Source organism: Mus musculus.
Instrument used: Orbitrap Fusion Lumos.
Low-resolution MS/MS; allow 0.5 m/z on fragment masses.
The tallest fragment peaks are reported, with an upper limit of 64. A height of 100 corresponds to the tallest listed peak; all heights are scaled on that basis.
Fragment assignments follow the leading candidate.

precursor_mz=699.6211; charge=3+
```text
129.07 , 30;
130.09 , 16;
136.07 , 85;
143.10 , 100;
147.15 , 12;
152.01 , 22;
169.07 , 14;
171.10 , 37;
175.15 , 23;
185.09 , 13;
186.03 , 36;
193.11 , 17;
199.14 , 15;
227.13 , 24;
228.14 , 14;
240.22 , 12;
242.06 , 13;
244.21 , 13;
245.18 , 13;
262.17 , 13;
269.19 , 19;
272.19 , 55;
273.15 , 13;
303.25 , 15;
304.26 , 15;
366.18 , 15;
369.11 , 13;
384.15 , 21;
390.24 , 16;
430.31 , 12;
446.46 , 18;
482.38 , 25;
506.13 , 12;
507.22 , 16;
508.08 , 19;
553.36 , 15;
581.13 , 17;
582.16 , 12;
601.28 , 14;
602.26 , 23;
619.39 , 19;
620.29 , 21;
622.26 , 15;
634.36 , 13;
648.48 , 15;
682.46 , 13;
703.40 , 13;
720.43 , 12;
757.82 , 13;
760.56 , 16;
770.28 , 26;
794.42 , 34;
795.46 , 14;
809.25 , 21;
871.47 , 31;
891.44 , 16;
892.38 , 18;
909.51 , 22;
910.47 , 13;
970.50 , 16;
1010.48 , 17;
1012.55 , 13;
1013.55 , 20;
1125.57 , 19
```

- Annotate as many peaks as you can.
  147.15 (y1 +K), 262.17 (y2 +D), 390.24 (y3 +K), 553.36 (y4 +Y), 720.43 (y5 +S[Phospho]), 892.38 (y7 +GD), 871.47 (y15++), 171.10 (b2 +GL), 129.07 (y1-H2O), 622.26 (y5-H3PO4), 794.42 (y7-H3PO4), 1010.48 (y9-H3PO4), 143.10 (a2), 244.21 (y2-H2O or b5++), 909.51 (b17-H2O++ or y8-H3PO4), 136.07 (Y immonium), 795.46 (y7-H3PO4 13C)

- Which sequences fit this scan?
    GLGQMTTNADTDGDS[Phospho]YKDK (confidence 99%)

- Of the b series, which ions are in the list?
  b2.

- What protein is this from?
  Beta-adducin (Add2, Q9QYB8), residues 664 to 682.